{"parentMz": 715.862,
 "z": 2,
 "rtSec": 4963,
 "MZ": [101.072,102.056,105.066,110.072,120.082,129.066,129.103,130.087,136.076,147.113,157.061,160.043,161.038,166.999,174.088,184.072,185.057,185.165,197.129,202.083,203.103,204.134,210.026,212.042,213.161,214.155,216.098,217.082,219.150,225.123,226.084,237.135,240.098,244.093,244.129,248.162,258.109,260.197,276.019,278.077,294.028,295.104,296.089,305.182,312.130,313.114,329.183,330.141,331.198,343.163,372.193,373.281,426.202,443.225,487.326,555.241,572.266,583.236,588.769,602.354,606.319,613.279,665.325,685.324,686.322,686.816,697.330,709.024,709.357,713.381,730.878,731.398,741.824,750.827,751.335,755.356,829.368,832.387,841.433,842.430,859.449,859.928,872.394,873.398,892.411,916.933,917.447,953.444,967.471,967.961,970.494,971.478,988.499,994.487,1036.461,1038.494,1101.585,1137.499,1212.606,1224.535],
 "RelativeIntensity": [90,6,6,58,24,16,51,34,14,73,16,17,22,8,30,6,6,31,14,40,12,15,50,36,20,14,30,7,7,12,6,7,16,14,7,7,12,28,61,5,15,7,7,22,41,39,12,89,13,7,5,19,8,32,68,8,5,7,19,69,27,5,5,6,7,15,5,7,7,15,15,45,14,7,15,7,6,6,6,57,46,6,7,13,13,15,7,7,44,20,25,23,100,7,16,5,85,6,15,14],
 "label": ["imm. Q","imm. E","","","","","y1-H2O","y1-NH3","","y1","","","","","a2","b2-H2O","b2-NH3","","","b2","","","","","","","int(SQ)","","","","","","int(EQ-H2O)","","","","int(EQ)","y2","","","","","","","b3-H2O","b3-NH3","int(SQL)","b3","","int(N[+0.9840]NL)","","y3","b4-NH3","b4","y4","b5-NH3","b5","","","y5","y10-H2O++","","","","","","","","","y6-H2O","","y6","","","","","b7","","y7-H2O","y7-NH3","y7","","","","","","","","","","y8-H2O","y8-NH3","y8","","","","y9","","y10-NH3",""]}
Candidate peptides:
  NSQLEQEN[+0.9840]NLLK - 0.95
  NSQLEQENN[+0.9840]LLK - 0.05
The doubt is over which residue is modified.
Formula: C59H99N17O24
Intensity explained: 59%
Bonds covered: 10 of 11
Species: Homo sapiens
Order not fixed by the main ion series: N1-S2

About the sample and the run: The biological source of the sample is Homo sapiens. The sample: material: colorectal tissue, microdissected cells (FFPE); clinical group: adenoma. The digestion used trypsin. The experiment used HCD for fragmentation.